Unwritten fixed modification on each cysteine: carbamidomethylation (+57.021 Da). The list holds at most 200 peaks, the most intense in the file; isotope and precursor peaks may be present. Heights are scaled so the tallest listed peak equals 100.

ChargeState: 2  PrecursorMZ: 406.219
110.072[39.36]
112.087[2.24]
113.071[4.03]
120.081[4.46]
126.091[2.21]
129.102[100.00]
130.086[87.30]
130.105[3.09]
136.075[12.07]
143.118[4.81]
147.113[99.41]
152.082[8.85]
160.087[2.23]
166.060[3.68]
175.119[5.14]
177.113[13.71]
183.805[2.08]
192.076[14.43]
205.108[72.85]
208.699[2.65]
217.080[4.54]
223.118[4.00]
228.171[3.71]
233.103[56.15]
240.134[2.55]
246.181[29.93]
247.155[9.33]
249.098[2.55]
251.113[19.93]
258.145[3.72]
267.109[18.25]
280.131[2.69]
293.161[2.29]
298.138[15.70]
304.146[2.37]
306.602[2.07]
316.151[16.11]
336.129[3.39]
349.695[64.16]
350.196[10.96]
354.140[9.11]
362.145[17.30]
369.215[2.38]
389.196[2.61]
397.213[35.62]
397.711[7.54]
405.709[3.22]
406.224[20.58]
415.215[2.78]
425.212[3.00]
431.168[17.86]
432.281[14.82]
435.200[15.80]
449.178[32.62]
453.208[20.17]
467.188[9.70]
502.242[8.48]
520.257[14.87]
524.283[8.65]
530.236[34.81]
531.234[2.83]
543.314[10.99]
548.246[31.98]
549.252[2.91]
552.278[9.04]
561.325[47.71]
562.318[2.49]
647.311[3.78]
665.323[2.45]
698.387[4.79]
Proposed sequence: [Acetyl]-AHESVVK (probable)
Calculated monoisotopic mass: 810.4236 Da; Matched intensity: 72%; Bond coverage: 6 of 6; Source protein: Cytochrome c oxidase subunit 4 isoform 1, mitochondrial (COX4I1, P13073)
Matched peaks: y1 = 147.113 | y2 = 246.181 | y4 = 432.281 | y5 = 561.325 | y6 = 698.387 | y6 2+ = 349.695 | b2 = 251.113 | b4 = 467.188 | b6 = 665.323 | y1-H2O = 129.102 | y1-NH3 = 130.086 | y2-H2O = 228.171 | y5-H2O = 543.314 | b2-H2O = 233.103 | b3-H2O = 362.145 | b4-H2O = 449.178 | b5-H2O = 548.246 | b6-H2O = 647.311 | a2 = 223.118 | precursor-H2O 2+ = 397.213 | ES internal = 217.080 | HE-H2O internal = 249.098 | HE internal = 267.109 | ESV-H2O internal = 298.138 | ESV internal = 316.151 | HES-H2O internal = 336.129 | HES internal = 354.140 | ESVV internal = 415.215 | HESV internal = 453.208 | H immonium = 110.072 | y1-H2O M+1 = 130.105 | y6 2+ M+1 = 350.196 | precursor-H2O 2+ M+1 = 397.711 | b5-H2O M+1 = 549.252

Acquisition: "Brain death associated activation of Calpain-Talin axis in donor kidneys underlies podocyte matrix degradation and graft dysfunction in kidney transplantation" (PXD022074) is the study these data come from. Species sampled: Homo sapiens. The sample: run type: fraction series; material: kidney cortex biopsy, pooled; fraction: gel slice 22. Proteolysis was carried out with trypsin. MS instrument: Q Exactive HF.